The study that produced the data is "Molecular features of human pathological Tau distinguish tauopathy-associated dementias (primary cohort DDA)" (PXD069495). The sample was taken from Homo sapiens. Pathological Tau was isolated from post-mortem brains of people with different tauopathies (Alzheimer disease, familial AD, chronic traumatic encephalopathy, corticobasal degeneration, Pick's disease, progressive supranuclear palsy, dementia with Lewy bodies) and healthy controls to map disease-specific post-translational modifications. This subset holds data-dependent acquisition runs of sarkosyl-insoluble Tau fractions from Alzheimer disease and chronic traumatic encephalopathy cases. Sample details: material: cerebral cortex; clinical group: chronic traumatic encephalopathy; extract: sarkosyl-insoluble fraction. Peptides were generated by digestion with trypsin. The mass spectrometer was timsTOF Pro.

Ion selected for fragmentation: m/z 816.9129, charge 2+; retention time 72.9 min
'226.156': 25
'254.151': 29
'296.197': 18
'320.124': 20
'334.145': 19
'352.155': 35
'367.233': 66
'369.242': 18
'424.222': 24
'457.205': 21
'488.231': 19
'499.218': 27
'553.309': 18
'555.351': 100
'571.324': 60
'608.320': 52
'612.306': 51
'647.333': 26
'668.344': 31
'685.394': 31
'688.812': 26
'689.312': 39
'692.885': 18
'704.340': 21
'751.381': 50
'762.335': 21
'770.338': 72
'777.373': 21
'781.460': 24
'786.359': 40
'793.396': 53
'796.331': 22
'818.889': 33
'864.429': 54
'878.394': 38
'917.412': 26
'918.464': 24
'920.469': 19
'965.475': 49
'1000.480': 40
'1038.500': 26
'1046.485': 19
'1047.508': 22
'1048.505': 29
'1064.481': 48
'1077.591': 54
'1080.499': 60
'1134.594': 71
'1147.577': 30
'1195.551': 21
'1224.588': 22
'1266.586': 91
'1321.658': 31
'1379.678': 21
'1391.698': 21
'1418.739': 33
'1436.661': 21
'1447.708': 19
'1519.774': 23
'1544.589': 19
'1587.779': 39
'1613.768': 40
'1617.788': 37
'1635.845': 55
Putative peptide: TSYFLC[Propionamide]YEPPTIK
ID confidence: probable, 90%
Alternative assignments: none close
Calculated monoisotopic mass: 1631.7905 Da
Error: +12.7 ppm
Matched intensity: 15%
Bond coverage: 5 of 12
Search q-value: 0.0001
Protein: Glucose 1,6-bisphosphate synthase (PGM2L1, Q6PCE3)
Residues: 489-501
Protein's organism: Homo sapiens
Observed mass: 1631.811 Da
Peaks accounted for: 334.145 b3-H2O, 352.155 b3, 499.218 b4, 555.351 y5, 612.306 b5, 786.359 b6, 1134.594 y9